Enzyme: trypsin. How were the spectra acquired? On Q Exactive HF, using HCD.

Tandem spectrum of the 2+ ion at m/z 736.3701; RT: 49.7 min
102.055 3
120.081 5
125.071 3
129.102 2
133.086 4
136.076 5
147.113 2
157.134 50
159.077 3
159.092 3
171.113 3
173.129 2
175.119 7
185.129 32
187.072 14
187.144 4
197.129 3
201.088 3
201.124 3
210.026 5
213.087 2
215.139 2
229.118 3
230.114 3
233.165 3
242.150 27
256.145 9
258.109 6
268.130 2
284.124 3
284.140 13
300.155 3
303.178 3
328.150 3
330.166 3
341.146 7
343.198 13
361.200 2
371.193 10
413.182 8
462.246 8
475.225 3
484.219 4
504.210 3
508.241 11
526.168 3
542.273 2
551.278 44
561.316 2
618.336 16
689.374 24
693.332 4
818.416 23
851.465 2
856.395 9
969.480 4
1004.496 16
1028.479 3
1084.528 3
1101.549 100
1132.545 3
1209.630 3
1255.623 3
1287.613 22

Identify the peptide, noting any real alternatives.
#1 AIGEPWEAGVTWR | very high, 99%

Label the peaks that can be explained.
102.055 = Imm-E | 157.134 = a(2) | 159.077 = int(GE-CO) | 159.092 = Imm-W | 171.113 = int(IG) | 173.129 = int(VT-CO) | 175.119 = y(1) | 185.129 = b(2) | 187.072 = int(GE) | 201.088 = int(EA) | 201.124 = int(VT) | 242.150 = b(3) | 256.145 = int(PW-CO) | 258.109 = int(EAG) | 284.124 = int(GEP) | 284.140 = int(PW) | 300.155 = int(IGE) | 343.198 = a(4) | 361.200 = y(2) | 371.193 = b(4) | 413.182 = int(EPW) | 462.246 = y(3) | 484.219 = int(PWEA) | 542.273 = y(9)-H2O++ | 551.278 = y(9)++ | 561.316 = y(4) | 618.336 = y(5) | 689.374 = y(6) | 818.416 = y(7) | 1004.496 = y(8) | 1084.528 = y(9)-NH3 | 1101.549 = y(9) | 1287.613 = y(11)

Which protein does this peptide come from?
Sll1233 protein (sll1233, P74011), residues 164 to 176.

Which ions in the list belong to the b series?
b2, b3 and b4.

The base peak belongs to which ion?
m/z 1101.549 is y(9): the last 9 residues (PWEAGVTWR), charge 1+.